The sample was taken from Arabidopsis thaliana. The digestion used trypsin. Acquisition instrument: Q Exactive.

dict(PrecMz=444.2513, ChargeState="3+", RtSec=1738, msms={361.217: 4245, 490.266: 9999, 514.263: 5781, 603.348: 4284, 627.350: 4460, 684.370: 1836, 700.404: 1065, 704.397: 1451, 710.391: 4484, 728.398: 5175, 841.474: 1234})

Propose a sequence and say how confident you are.
IRDEITIEVSR
Match confidence: confident, 99%

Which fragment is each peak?
y4+ = 490.266, b4+ = 514.263, b6+ = 728.398, b6-H2O+ = 710.391, b5+ = 627.350, y5+ = 603.348, y3+ = 361.217, y6+ = 704.397, b7+ = 841.474, a6+ = 700.404

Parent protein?
Bifunctional protein FolD 4, chloroplastic (FOLD4, O65271), residues 81 to 91 (not unique: other genes encoding it, 2).